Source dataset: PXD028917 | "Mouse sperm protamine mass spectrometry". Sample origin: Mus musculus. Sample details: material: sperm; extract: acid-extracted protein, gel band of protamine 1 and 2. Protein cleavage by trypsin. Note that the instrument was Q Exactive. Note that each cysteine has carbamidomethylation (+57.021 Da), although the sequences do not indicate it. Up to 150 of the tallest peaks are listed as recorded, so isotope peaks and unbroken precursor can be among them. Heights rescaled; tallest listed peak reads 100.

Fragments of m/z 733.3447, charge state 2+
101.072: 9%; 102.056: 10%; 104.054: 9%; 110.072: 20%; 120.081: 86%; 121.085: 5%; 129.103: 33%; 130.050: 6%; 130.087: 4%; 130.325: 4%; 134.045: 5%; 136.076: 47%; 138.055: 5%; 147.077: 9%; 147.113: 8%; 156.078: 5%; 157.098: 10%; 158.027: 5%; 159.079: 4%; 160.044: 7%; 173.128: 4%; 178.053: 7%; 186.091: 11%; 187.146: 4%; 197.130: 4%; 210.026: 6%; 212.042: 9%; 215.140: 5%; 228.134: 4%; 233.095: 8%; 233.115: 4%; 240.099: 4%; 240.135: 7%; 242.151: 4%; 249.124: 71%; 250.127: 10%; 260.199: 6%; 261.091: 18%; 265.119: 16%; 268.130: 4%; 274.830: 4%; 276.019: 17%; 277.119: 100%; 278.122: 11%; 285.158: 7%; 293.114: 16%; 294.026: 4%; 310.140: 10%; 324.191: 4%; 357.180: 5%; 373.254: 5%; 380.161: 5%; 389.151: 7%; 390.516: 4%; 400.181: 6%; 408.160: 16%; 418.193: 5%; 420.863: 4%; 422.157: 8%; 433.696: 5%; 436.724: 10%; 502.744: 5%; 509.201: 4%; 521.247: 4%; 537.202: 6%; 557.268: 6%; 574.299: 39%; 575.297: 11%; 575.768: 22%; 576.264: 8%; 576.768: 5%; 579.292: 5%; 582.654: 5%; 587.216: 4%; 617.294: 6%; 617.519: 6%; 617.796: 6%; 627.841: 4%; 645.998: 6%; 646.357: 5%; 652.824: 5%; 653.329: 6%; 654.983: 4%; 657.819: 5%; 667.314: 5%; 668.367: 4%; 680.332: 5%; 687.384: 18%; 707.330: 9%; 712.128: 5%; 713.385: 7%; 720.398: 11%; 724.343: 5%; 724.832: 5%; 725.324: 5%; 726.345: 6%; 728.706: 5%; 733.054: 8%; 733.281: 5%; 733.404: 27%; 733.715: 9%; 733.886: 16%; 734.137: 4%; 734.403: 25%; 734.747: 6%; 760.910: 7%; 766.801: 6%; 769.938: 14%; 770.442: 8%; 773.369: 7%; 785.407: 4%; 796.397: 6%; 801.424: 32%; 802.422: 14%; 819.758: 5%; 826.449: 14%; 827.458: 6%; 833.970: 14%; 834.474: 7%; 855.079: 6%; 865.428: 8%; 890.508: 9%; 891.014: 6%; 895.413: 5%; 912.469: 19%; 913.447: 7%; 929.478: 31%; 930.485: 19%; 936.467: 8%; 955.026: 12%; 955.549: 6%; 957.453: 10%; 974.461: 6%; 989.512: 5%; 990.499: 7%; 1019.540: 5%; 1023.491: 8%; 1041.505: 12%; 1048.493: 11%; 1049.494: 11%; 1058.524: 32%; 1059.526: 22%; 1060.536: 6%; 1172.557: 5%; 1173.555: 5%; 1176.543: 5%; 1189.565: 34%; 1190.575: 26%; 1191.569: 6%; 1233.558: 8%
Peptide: FEMEQNLRQGVD - 0.99
Matched intensity: 52%
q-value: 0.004
Protein's organism: Homo sapiens
Termini: one end was not made by the enzyme
Stretches of unproven order: F1-E2
Explained peaks:
- immonium Q, 101.072
- immonium E, 102.056
- immonium M, 104.054
- immonium F, 120.081
- immonium F isotope, 121.085
- internal GV-CO, 129.103
- y1, 134.045
- internal GV, 157.098
- internal NL, 228.134
- internal EM-CO, 233.095
- y2, 233.115
- a2, 249.124
- a2 isotope, 250.127
- internal EM, 261.091
- b2, 277.119
- b2 isotope, 278.122
- internal QGV, 285.158
- a3, 380.161
- internal MEQ, 389.151
- y4-H2O, 400.181
- b3, 408.160
- y4, 418.193
- y9-NH3 2+, 521.247
- b4, 537.202
- y5-NH3, 557.268
- y5, 574.299
- y5 isotope, 575.297
- b10 2+, 617.294
- b10 2+ isotope, 617.796
- b11-H2O 2+, 657.819
- y6, 687.384
- precursor-H2O 2+, 724.343
- precursor-NH3 2+, 724.832
- y7, 801.424
- y7 isotope, 802.422
- y8-NH3, 912.469
- y8, 929.478
- y8 isotope, 930.485
- y9-NH3, 1041.505
- b8, 1048.493
- b8 isotope, 1049.494
- y9, 1058.524
- y9 isotope, 1059.526
- y9 2nd isotope, 1060.536
- b9, 1176.543
- y10, 1189.565
- y10 isotope, 1190.575
- y10 2nd isotope, 1191.569
- b10, 1233.558